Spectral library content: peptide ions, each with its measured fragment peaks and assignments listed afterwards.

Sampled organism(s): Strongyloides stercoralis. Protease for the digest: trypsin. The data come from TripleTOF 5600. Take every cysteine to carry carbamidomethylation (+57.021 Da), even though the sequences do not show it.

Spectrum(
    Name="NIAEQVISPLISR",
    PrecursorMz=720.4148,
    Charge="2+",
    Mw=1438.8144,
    peaks={
    120.080: 44.0,
    129.103: 38.5,
    147.107: 22.6,
    187.144: 22.9,
    200.138: (22.7, "a2"),
    213.090: 23.1,
    228.135: (38.2, "b2"),
    231.118: 31.0,
    261.159: 24.6,
    264.133: 24.4,
    274.122: 25.2,
    296.107: 22.8,
    298.177: 30.5,
    299.175: (22.9, "b3"),
    324.099: 30.5,
    334.178: 24.8,
    344.204: 32.0,
    423.181: 42.1,
    428.217: (24.6, "b4"),
    437.184: 36.1,
    491.239: 26.5,
    494.206: 43.8,
    508.236: 22.6,
    528.334: 28.6,
    557.334: 22.7,
    585.371: (55.1, "y5"),
    607.301: 73.1,
    649.337: 22.6,
    656.335: 28.9,
    672.396: (46.0, "y6"),
    692.385: 41.9,
    701.391: 30.1,
    711.881: 28.7,
    717.365: 24.8,
    785.497: (84.4, "y7"),
    785.530: 21.9,
    789.398: 30.2,
    815.936: 23.1,
    816.417: 23.3,
    857.477: 43.5,
    863.399: 27.4,
    868.422: 31.6,
    884.567: (36.6, "y8"),
    929.482: 31.0,
    929.502: 25.0,
    929.530: 37.1,
    964.469: 22.8,
    1012.612: (34.6, "y9"),
    1012.656: 32.4,
    1041.583: 47.6,
    1078.517: 26.9,
    1141.681: 26.7,
    1142.651: 30.5,
    1202.645: 45.2,
    1204.648: 32.2,
    1212.695: (47.4, "y11"),
    1212.734: 26.7,
    1439.556: 25.7,
    1439.687: 100.0,
    1440.653: 72.4,
    1440.828: 34.0,
    1556.860: 35.9,
    1729.906: 39.7,
    1730.967: 38.1
}
)
Confidence: almost certain

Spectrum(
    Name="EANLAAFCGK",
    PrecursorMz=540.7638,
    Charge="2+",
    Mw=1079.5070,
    peaks={
    120.081: (6.5, "imm. F"),
    133.051: 3.6,
    136.075: 3.2,
    155.081: 4.4,
    173.090: (8.9, "a2"),
    183.077: (4.0, "b2-H2O"),
    201.089: (6.5, "b2"),
    204.132: (5.7, "y2"),
    228.136: (3.3, "internal NL"),
    252.105: 2.8,
    290.153: (3.2, "internal AAF"),
    297.124: (30.9, "b3-H2O"),
    297.145: 2.8,
    308.107: (4.4, "internal FC"),
    315.133: (14.6, "b3"),
    333.191: 2.9,
    346.164: 2.8,
    364.164: (28.5, "y3"),
    364.189: 2.8,
    365.193: 4.9,
    370.202: 3.3,
    382.201: 3.6,
    382.216: 12.6,
    400.223: (3.2, "a4"),
    410.194: 4.5,
    410.208: (14.2, "b4-H2O"),
    410.226: 3.2,
    428.220: (5.4, "b4"),
    436.222: 8.9,
    436.237: 6.5,
    456.258: 4.0,
    464.225: 6.8,
    474.212: 3.6,
    481.242: (6.1, "b5-H2O"),
    499.242: (3.2, "b5"),
    499.263: 3.3,
    511.221: 7.3,
    511.240: (25.6, "y4"),
    511.263: 3.2,
    523.275: 3.3,
    552.273: (4.0, "b6-H2O"),
    570.292: (3.2, "b6"),
    582.272: (52.8, "y5"),
    582.306: 8.1,
    601.327: 2.8,
    653.288: 19.3,
    653.314: (100.0, "y6"),
    717.379: 8.4,
    766.378: 5.3,
    766.401: (11.8, "y7"),
    766.418: 5.2,
    766.436: 4.5,
    795.407: 8.0,
    803.355: 3.3,
    821.468: 4.4,
    863.425: (3.1, "y8-NH3"),
    865.451: 4.0,
    865.484: 6.0,
    880.433: (19.5, "y8"),
    880.437: 2.8,
    915.393: 3.0,
    947.501: 3.2,
    1045.475: 3.2,
    1062.509: 8.0
}
)
Confidence: almost certain

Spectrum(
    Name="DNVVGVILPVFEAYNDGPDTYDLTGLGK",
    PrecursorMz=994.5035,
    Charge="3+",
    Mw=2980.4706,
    peaks={
    204.134: (29.1, "y2"),
    230.076: (100.0, "b2"),
    256.171: 15.0,
    277.116: 16.6,
    301.157: 20.0,
    329.144: (72.1, "b3"),
    329.164: 15.8,
    344.196: (16.2, "internal PVF"),
    374.234: (29.5, "y4"),
    374.250: 21.0,
    383.191: 15.4,
    428.204: 15.8,
    428.221: (33.3, "b4"),
    468.206: (20.1, "b5-NH3"),
    468.230: 13.7,
    473.233: 21.8,
    475.296: (40.6, "y5"),
    485.222: 19.7,
    485.247: 27.0,
    544.275: (15.4, "internal PVFEA"),
    556.302: 18.4,
    567.275: (43.6, "b6-NH3"),
    567.307: 18.8,
    568.297: 15.8,
    581.299: (19.2, "y11-H2O 2+"),
    584.306: (87.2, "b6"),
    588.373: (31.2, "y6"),
    669.388: 16.6,
    679.350: 23.9,
    680.379: 29.5,
    697.388: (32.5, "b7"),
    697.415: 14.1,
    703.396: (61.1, "y7"),
    707.346: (20.1, "internal PVFEAY"),
    793.429: 17.9,
    810.457: (37.2, "b8"),
    810.488: 27.3,
    866.468: (33.7, "y8"),
    934.490: 12.8,
    936.409: 29.1,
    967.504: (20.1, "y9"),
    967.535: 21.4,
    983.521: 13.9,
    1078.009: (17.9, "y20-NH3 2+"),
    1082.548: (15.0, "y10"),
    1086.492: 23.9,
    1086.528: (39.7, "y20 2+"),
    1087.016: 50.0,
    1179.571: 46.6,
    1179.591: (20.1, "y11"),
    1179.611: 30.3,
    1236.596: (46.6, "y12"),
    1236.627: 60.3,
    1236.666: 19.2,
    1268.621: (15.3, "y24-H2O 2+"),
    1277.651: (14.1, "y24 2+"),
    1327.203: 12.8,
    1351.624: (41.0, "y13"),
    1351.666: 36.7,
    1353.751: (13.7, "b13"),
    1448.660: (14.9, "y14-NH3"),
    1465.683: (57.7, "y14"),
    1584.647: 13.6,
    2285.114: (39.2, "y21")
}
)
Confidence: almost certain

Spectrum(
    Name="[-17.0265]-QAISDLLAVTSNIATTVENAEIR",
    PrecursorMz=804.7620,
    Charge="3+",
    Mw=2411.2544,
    peaks={
    201.124: (8.8, "internal IS"),
    268.157: 10.1,
    268.169: (17.6, "a3"),
    288.199: (11.6, "y2"),
    296.158: (35.2, "b3"),
    296.171: 16.7,
    298.138: (9.7, "internal ISD-H2O"),
    303.136: 9.2,
    316.153: (19.8, "internal ISD"),
    383.187: (15.4, "b4"),
    413.244: 10.2,
    429.244: 8.5,
    480.207: (21.4, "b5-H2O"),
    480.227: 12.3,
    487.241: 11.4,
    498.218: (83.3, "b5"),
    499.227: 11.3,
    500.274: 9.1,
    515.275: 9.3,
    583.310: (12.6, "a6"),
    586.320: 12.9,
    602.322: (33.6, "y5"),
    611.303: (80.2, "b6"),
    617.369: 8.1,
    640.325: 10.9,
    702.277: 8.2,
    724.392: (72.9, "b7"),
    730.444: 9.1,
    731.370: (100.0, "y6"),
    732.359: 9.7,
    777.426: (9.4, "b8-H2O"),
    787.468: 12.6,
    795.393: 9.4,
    795.427: (49.7, "b8"),
    795.453: 12.6,
    830.416: 33.3,
    830.443: (30.8, "y7"),
    830.473: 16.4,
    887.528: 10.8,
    894.498: (24.8, "b9"),
    931.447: 10.4,
    931.465: 28.0,
    931.487: (28.6, "y8"),
    931.525: 12.6,
    932.508: 12.6,
    995.531: (20.1, "b10"),
    1032.495: 24.2,
    1032.543: (72.7, "y9"),
    1071.536: 10.4,
    1085.534: 13.8,
    1085.565: (11.0, "y10-H2O"),
    1085.596: 10.1,
    1103.547: 75.5,
    1103.581: (59.8, "y10"),
    1216.665: (18.7, "y11"),
    1330.726: 9.7,
    1417.755: (9.1, "y13"),
    1518.767: (9.1, "y14"),
    1518.786: 9.7,
    1607.855: 28.6,
    1607.942: 14.1,
    1608.297: 7.9,
    1670.885: (14.2, "y16-H2O"),
    1688.901: (15.4, "y16")
}
)
Confidence: almost certain